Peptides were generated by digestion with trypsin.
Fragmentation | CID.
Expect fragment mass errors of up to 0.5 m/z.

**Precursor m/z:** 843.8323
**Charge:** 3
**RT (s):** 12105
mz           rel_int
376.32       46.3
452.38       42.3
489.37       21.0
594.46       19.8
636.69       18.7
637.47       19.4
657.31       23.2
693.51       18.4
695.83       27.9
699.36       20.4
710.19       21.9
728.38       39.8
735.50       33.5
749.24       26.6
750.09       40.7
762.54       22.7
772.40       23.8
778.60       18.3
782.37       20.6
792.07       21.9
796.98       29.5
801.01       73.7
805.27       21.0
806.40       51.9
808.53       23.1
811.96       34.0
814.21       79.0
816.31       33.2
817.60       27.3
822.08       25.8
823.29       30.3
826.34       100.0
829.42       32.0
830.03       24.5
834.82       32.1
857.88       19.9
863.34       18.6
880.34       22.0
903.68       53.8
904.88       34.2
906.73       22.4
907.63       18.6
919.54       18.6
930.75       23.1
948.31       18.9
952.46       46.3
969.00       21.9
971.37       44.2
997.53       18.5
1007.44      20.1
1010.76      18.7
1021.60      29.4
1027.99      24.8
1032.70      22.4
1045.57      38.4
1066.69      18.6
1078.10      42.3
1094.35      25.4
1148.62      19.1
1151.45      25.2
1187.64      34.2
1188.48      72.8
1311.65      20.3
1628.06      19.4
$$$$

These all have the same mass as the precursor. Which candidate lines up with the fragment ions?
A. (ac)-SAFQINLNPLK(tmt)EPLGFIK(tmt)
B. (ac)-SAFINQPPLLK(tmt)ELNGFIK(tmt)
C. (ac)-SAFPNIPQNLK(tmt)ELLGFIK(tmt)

(ac)-SAFQINLNPLK(tmt)EPLGFIK(tmt), choice A.

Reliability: 0.99
Assignments: y1 376.32, y6++ 452.38, y2 489.37, y4 693.51, y15+++ 728.38, b11++ 749.24, y10++ or y17+++ 801.01, y5 806.40, b12++ 814.21, b7 816.31, y11++ 857.88, y6 903.68, y13++ 971.37, y14++ 1027.99, y7 1032.70, b17++ 1078.10